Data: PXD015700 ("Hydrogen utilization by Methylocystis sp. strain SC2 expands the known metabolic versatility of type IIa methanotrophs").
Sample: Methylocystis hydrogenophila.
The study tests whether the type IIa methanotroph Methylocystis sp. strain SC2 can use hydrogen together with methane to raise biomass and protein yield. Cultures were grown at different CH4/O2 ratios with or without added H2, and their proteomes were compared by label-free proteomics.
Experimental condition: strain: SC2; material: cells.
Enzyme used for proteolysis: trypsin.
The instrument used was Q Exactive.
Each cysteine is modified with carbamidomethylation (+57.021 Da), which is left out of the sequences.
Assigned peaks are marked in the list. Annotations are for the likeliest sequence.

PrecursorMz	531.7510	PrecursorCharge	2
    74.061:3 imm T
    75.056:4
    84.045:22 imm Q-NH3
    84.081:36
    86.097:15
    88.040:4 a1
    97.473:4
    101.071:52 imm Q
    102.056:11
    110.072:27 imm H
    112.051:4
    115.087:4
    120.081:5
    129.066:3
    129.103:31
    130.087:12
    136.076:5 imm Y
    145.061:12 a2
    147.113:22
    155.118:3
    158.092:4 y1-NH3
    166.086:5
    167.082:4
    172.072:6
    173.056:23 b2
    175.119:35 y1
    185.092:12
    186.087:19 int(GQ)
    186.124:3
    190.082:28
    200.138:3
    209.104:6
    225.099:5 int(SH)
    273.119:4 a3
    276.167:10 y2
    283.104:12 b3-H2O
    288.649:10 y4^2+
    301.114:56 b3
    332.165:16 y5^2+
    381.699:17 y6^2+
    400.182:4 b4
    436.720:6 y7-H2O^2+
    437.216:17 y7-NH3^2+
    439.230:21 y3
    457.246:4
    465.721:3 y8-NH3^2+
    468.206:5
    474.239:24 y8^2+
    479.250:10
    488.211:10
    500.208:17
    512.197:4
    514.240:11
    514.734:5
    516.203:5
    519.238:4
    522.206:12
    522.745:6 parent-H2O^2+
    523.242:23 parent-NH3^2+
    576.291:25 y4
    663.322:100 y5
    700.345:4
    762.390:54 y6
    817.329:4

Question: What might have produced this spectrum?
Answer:
- DGQVSHYTR 99%

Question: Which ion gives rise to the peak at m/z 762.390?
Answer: The ion y6 accounts for m/z 762.390: the last 6 residues (VSHYTR), charge 1+.

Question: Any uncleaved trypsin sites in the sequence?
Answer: None were missed.